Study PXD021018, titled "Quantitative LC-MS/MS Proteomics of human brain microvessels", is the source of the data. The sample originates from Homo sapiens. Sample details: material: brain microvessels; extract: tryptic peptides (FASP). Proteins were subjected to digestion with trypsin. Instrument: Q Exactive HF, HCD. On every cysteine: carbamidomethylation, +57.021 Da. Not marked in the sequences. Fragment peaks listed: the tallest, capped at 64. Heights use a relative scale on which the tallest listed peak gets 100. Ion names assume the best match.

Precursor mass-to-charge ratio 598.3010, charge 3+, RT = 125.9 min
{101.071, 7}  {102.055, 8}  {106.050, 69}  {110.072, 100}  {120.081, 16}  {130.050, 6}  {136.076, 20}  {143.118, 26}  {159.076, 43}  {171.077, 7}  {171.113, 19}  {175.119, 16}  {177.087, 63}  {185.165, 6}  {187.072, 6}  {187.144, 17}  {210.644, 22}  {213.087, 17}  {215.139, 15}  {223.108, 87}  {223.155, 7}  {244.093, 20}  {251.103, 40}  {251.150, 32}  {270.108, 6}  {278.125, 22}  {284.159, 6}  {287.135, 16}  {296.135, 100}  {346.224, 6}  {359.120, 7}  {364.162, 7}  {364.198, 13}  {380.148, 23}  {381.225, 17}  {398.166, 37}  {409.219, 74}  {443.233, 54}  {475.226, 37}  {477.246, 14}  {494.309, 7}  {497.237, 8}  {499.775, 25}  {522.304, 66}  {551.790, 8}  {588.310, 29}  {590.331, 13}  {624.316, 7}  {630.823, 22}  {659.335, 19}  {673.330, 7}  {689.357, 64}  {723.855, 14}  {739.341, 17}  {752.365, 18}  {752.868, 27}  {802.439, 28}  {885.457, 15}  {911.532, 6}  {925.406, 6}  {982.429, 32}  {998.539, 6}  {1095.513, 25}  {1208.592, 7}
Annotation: 102.06: imm E | 106.05: y1 | 110.07: imm H | 120.08: imm F | 143.12: GL-CO internal | 159.08: b2 | 171.11: GL internal | 177.09: y2 | 187.07: GE internal | 223.16: HL-CO internal | 244.09: GEG internal | 251.15: HL internal | 278.13: b3-H2O | 296.14: b3 | 359.12: DGEG internal | 364.16: PEH internal | 381.23: a4 | 409.22: b4 | 443.23: b8^2+ | 477.25: LPEH internal | 494.31: a5 | 499.78: b9^2+ | 522.30: b5 | 624.32: PEHIF internal | 630.82: b11^2+ | 659.34: b12^2+ | 723.86: b13^2+ | 739.34: PEHIFD internal | 752.37: b14^2+ | 752.87: b14^2+ iso1 | 885.46: b8 | 998.54: b9
Proposed peptide: SAHLLPEHIFDGEGLAS
Assignment confidence: 0.99
Modified residues: none; Elemental formula: C80H121N21O26; Theoretical neutral mass: 1791.8792 Da; Matched intensity: 60%; Bond coverage: 12 of 16; Protein: Integrin alpha-6 (ITGA6, P23229); Species: Homo sapiens; Observed mass: 1791.881 Da; Residues the ladder does not order: S1-A2, P6-H8, F10-D11